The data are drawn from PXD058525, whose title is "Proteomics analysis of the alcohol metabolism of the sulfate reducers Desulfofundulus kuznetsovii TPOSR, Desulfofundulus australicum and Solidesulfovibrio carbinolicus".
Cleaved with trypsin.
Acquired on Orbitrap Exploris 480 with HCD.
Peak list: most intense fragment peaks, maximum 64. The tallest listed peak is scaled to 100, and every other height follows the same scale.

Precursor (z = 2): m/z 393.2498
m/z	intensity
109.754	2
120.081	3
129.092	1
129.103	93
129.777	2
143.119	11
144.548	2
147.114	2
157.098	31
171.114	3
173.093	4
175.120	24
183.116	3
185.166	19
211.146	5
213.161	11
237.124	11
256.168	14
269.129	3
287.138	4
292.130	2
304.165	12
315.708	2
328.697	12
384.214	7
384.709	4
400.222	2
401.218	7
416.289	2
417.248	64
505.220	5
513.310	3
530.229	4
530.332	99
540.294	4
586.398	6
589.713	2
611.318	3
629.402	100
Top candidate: GVVLIER - 0.99
Monoisotopic mass: 784.4807 Da
Mass error: +5.5 ppm
Matched intensity: 81%
Bonds covered: 5 of 6
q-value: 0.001
Measured neutral mass: 784.485 Da
Stretches of unproven order: G1-V2
Assignments:
y5: 629.402
y4: 530.332
a2: 129.103
y3: 417.248
b2: 157.098
y1: 175.120
int. VL-CO: 185.166
b3: 256.168
y2: 304.165
int. VL: 213.161
y2-NH3: 287.138
y4-NH3: 513.310
y3-NH3: 400.222